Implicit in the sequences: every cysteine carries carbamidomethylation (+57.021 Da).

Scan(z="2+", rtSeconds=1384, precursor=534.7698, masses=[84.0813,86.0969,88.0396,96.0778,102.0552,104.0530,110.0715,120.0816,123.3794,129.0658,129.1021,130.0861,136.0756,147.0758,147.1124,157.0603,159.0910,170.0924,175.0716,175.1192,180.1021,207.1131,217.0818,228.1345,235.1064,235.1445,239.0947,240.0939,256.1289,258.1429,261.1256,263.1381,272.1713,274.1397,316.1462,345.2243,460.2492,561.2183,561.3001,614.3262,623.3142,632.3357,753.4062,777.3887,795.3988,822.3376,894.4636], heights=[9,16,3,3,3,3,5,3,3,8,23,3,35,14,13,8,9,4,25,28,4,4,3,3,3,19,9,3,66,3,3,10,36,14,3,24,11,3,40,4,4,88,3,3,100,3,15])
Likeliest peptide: SSVYATDVAR
Reliability: 99%
Modifications: none; Monoisotopic mass: 1067.5247 Da; Bonds covered: 7 of 9; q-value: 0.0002; Protein: 2-oxoglutarate dehydrogenase, E1 component (SucA) (sucA, Q0RD67); Location: 749-758; Taxon: Frankia alni; Neutral mass: 1067.525 Da; Stretches of unproven order: V8-A9
Fragment annotation: y1 175.12 | y3 345.22 | y4 460.25 | y5 561.30 | y6 632.34 | y7 795.40 | y8 894.46 | b2 175.07 | b3 274.14 | y6-H2O 614.33 | y7-H2O 777.39 | b2-H2O 157.06 | b3-H2O 256.13 | a2 147.08 | internal YA-CO 207.11 | internal TD 217.08 | internal YA 235.11 | internal VY-CO 235.14 | internal VY 263.14 | immonium D 88.04 | immonium Y 136.08

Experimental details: The sample is from Frankia alni. Experimental condition: strain: ACN14a. Proteins were subjected to digestion with trypsin. The peptides were measured on Q Exactive HF.